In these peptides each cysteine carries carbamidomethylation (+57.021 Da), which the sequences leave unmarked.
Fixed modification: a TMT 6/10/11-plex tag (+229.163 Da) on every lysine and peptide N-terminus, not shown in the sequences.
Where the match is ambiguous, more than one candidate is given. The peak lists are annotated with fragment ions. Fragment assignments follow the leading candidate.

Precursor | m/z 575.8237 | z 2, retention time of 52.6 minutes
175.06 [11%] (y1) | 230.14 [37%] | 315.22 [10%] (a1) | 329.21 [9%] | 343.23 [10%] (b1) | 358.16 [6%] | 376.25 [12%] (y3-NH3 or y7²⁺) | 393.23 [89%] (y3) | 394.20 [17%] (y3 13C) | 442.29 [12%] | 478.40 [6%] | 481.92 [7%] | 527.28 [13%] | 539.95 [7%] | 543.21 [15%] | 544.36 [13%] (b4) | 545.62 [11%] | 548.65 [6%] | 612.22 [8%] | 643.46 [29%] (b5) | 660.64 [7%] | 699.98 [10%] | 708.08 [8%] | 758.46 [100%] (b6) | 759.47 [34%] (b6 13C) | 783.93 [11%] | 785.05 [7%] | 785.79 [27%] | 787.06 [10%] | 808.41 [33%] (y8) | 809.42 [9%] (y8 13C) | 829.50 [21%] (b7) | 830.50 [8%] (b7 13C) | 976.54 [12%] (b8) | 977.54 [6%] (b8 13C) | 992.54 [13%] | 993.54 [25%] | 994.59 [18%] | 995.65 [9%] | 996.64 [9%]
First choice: IGGSVDAFR
Est. probability: 0.99
Close rivals: none in contention
Mods: only the fixed ones | Formula: C48[13C]4H84N13[15N]O15 | Mass error: -1.4 ppm | Intensity explained: 59% | Backbone bonds with an ion: 6 of 8 | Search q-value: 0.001 | Protein match: Calmodulin (PECAL_4P27440, A0A8J2SQT3) | Species: Pelagomonas calceolata | Order taken from the database: G2-S4

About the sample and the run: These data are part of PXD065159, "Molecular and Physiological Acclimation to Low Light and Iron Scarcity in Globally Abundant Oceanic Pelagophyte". Organism(s): Pelagomonas calceolata. Cell pellets lysed, proteins reduced, alkylated, trypsin digested, C18 desalted, TMT10plex labelled with pooled reference channels, five sets fractionated by high-pH C18 and analysed on an LTQ Orbitrap Velos. Recorded for this sample: strain: CCMP1756; material: cells; medium: Aquil synthetic seawater; mixed conditions: iron replete, deplete and resupply at high and low light, day and night, plus pooled reference; fraction: 10. For digestion, trypsin was used. Spectra from LTQ Orbitrap Velos, fragmentation method CID. The fragment scans are low resolution (about ±0.5 m/z).